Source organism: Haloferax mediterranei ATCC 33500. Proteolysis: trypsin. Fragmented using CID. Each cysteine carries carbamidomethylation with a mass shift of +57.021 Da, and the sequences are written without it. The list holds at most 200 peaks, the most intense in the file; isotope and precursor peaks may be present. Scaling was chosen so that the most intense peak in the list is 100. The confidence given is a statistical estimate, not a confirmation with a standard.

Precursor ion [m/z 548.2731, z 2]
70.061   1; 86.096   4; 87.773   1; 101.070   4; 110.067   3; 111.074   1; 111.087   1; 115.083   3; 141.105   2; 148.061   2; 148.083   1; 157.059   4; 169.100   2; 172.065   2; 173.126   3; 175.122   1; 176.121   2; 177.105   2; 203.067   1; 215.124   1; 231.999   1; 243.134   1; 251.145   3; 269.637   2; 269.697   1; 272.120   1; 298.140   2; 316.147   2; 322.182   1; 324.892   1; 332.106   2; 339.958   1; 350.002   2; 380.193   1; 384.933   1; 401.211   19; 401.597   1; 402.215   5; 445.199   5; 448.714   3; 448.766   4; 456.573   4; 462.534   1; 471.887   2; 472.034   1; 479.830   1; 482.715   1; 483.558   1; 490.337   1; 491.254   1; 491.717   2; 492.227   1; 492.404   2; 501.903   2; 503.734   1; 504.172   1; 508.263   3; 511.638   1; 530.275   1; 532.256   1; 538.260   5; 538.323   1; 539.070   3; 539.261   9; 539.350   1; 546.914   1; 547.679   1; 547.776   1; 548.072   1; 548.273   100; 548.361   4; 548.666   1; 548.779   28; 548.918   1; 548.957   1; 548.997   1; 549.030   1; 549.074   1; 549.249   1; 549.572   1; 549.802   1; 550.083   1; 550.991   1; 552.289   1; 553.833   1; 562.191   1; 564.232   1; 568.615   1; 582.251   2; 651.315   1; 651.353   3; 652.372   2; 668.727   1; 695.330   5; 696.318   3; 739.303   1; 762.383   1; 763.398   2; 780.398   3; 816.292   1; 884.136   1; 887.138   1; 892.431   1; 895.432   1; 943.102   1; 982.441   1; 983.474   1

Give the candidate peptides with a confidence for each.
#1 LSDELHPER	almost certain, 99%

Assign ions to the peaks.
  86.096 immonium L/I
  173.126 a2
  175.122 y1
  269.637 y4²⁺
  298.140 b3-H2O
  316.147 b3
  332.106 internal-SDE
  401.211 y3
  402.215 y3 13C
  445.199 b4
  482.715 y8-H2O²⁺
  538.260 y4
  539.261 p-H2O²⁺
  548.273 p²⁺
  548.779 p²⁺ 13C
  651.353 y5
  695.330 b6
  762.383 y6-H2O
  780.398 y6
  895.432 y7
  982.441 y8